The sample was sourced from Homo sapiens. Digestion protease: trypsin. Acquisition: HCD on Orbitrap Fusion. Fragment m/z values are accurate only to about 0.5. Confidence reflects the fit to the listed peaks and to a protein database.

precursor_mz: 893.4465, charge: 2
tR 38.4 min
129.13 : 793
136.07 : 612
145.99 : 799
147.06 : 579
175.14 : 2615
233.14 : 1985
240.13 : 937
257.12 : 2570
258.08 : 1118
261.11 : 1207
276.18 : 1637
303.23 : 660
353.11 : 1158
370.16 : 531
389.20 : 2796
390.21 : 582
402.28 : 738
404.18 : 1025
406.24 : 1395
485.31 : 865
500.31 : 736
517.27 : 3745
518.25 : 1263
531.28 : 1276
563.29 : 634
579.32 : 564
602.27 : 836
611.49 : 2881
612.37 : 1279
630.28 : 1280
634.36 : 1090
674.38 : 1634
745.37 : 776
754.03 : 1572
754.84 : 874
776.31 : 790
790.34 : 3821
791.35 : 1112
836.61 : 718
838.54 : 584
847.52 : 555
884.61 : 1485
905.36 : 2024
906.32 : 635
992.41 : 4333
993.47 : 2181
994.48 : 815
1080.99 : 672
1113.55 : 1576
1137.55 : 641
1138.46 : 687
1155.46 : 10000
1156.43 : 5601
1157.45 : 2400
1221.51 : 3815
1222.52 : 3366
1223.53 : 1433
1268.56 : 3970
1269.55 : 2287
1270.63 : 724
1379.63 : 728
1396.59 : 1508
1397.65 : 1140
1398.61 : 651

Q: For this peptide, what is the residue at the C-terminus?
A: That is lysine (K).

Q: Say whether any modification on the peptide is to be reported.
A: No, none.

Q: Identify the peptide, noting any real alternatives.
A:
1. QKIFMQESDASNFLK, 0.95

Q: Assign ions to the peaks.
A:
129.13  y1-H2O
147.06  y1
240.13  b2-NH3
257.12  b2
353.11  b3-NH3
370.16  b3
389.20  y3-H2O
500.31  b4-NH3
517.27  b4
518.25  b4 M+1
630.28  b5-H2O
884.61  p-H2O²⁺
905.36  b7
906.32  b7 M+1
992.41  b8
993.47  b8 M+1
1138.46  y10
1269.55  y11
1270.63  y11 M+1
1379.63  b12

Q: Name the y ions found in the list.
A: y1, y10 and y11.

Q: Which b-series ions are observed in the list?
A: b2, b3, b4, b7, b8 and b12.

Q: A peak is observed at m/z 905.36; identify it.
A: The ion b7 accounts for m/z 905.36: the first 7 residues (QKIFMQE), charge 1+.

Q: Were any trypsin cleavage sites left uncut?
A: 1 found, after K2.